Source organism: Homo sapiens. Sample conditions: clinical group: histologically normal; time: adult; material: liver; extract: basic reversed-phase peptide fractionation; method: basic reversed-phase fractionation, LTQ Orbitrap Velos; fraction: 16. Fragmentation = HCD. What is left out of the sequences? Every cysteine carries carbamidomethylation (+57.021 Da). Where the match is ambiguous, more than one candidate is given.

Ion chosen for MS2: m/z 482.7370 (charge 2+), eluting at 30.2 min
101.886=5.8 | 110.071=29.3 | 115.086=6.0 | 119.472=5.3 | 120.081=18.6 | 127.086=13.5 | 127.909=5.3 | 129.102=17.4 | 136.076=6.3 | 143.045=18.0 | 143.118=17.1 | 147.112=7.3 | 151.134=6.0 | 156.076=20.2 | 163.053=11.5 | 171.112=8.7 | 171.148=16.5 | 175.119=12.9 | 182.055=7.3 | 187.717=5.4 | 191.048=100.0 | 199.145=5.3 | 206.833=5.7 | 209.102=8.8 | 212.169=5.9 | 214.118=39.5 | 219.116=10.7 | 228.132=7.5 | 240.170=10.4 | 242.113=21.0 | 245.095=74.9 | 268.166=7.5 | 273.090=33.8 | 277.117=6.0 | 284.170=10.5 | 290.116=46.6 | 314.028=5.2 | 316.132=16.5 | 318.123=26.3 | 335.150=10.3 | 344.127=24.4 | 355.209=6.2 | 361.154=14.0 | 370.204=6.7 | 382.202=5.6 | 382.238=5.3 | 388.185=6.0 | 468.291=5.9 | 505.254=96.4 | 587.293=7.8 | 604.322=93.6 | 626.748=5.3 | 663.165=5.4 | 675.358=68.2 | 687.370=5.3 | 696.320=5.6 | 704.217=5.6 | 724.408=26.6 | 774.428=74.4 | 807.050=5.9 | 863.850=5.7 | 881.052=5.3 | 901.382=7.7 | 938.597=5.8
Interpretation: (+43.01)-M(+15.99)VAVGICR
Posterior probability: 99%
Elemental formula: C38H69N13O12S2; Error: -3.7 ppm; Matched intensity: 50%; Observed mass: 963.459 Da; Order not shown by the fragments: G5-I6
Explained peaks: 191.048 b1, 505.254 y4, 604.322 y5, 774.428 y7, 675.358 y6, 290.116 b2, 318.123 y2-NH3, 143.118 int(VA-CO), 361.154 b3, 175.119 y1, 163.053 a1, 335.150 y2, 171.112 int(VA), 587.293 y5-NH3, 228.132 int(AVG)